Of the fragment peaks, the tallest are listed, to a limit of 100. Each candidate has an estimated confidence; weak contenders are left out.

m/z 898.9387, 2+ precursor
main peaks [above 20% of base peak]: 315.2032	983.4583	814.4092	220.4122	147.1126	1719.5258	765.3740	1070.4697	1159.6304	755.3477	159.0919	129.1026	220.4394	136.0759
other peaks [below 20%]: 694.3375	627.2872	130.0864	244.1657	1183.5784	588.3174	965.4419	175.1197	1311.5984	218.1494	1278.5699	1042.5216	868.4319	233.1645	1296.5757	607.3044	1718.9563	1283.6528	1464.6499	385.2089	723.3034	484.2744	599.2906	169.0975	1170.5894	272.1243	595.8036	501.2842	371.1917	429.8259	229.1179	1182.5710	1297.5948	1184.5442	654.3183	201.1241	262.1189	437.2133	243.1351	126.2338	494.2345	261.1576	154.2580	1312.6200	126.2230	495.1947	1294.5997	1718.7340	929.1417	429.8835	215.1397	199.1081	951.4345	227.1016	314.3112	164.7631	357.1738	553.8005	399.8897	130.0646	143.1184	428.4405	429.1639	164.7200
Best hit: FINDHQLDPESWPAK
Chance of being right: 99%
Not ruled out: -
Modifications: none | Chemical formula: C82H117N21O25 | Monoisotopic mass: 1795.8529 Da | Mass error: +5.5 ppm | Share of listed intensity explained: 54% | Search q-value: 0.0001 | Source protein: NADH dehydrogenase [ubiquinone] 1 alpha subcomplex assembly factor 4 (NdufAF4, Q9VH39) | Position in protein: 134-148 | Stretches of unproven order: F1-I2, N3-D4, P9-E10
Peak labels:
129.1026,y1-H2O
130.0864,y1-NH3
147.1126,y1
159.0919,Imm-W
169.0975,int. PA
199.1081,int. PE-CO
201.1241,y2-NH3
218.1494,y2
227.1016,int. PE
229.1179,int. LD
233.1645,a2
261.1576,b2
315.2032,y3
357.1738,int. QLD
429.1639,int. DPES
494.2345,int. DHQL
495.1947,int. NDHQ
501.2842,y4
588.3174,y5
599.2906,a5
627.2872,b5
654.3183,y11 2+
755.3477,b6
814.4092,y7
868.4319,b7
965.4419,b8-H2O
983.4583,b8
1042.5216,y9
1170.5894,y10
1278.5699,b11-H2O
1296.5757,b11
1464.6499,b12-H2O

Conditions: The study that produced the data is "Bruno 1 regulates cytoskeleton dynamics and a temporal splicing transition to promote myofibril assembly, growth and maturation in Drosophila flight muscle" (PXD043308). The material is from Drosophila melanogaster. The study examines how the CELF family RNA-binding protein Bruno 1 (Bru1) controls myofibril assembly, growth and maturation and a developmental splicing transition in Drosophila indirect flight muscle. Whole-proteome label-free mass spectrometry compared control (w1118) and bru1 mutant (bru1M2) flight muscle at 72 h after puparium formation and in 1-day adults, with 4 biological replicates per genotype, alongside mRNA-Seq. The sample: material: flight muscle. The peptides result from digestion with trypsin. Acquisition: HCD on Q Exactive HF.